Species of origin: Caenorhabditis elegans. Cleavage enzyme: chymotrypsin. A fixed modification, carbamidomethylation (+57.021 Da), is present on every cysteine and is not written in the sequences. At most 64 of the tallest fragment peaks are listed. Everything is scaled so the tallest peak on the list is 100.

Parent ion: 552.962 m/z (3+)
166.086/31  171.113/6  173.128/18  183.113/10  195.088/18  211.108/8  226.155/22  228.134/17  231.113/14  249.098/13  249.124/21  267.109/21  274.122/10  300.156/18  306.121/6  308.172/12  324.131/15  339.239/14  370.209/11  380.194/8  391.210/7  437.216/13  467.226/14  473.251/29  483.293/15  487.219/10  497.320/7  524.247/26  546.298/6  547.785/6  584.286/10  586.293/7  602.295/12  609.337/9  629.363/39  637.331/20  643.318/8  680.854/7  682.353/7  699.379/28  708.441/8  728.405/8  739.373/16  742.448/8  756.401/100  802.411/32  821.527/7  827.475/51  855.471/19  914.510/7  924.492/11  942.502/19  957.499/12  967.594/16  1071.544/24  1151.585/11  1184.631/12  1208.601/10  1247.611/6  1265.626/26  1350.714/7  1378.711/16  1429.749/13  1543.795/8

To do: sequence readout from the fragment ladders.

The precursor m/z of 552.962 at charge 3+ translates to a neutral mass of 1655.864 Da.

y ladder, read from the C-terminal end, beginning with water plus a proton (19.018):
y1 166.086: +147.068 = F
y(n) 473.251: +307.165 = a stretch that the mass alone does not identify
y(n) 602.295: +129.044 = E
y(n) 802.411: +200.116 = possibly L/I + S, or T + V
y(n) 1429.749: +627.338 = a stretch that the mass alone does not identify
y(n) 1543.795: +114.046 = N
Delta mass, final y ion to intact peptide (MH+): 113.08 = L/I

b series, N-terminal residue first, counted from a proton (1.007):
b2 228.134: +227.127 = possibly A + R, or L/I + N, or Q + V
b4 497.320: +269.186 = possibly L/I + R
b6 699.379: +202.059 = possibly A + M, or D + S
b7 756.401: +57.022 = G
b8 855.471: +99.070 = V
b9 942.502: +87.031 = S
b11 1184.631: +242.129 = possibly E + L/I, or K + N
b13 1378.711: +194.080 = possibly G + H
Mass difference, last b ion to MH+ minus H2O: 260.15 = possibly F + L/I

Joining the ladders at b 942.502 and y 602.295: 113.08 = L/I
Joining the ladders at b 1378.711 and y 166.086: 113.08 = L/I

Together the steps give LN<269.186><202.059>GVSLE<194.080>LF, with each open stretch written as its mass. Leu and Ile weigh the same, so both are written L.

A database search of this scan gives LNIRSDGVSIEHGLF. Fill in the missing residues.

269.186: IR, 269.185 by calculation
202.059: SD, 202.059 by calculation
194.080: HG, 194.080 by calculation
Calculated mass 1655.863 Da; observed 1655.864 Da.

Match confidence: very high, 99%
Explained peaks: y1 = 166.086; y4 = 473.251; y5 = 602.295; y7 = 802.411; y13 = 1429.749; y14 = 1543.795; b2 = 228.134; b4 = 497.320; b6 = 699.379; b7 = 756.401; b8 = 855.471; b9 = 942.502; b11 = 1184.631; b13 = 1378.711; y5-18 = 584.286; b2-17 = 211.108; b6-17 = 682.353; b7-17 = 739.373; b9-18 = 924.492; b13-18^2 = 680.854; a7 = 728.405; a8 = 827.475; a9 = 914.510; a13 = 1350.714; EHG-18 internal = 306.121; HGL internal = 308.172; EHG internal = 324.131; IEH internal = 380.194; IEHG internal = 437.216; SIEH internal = 467.226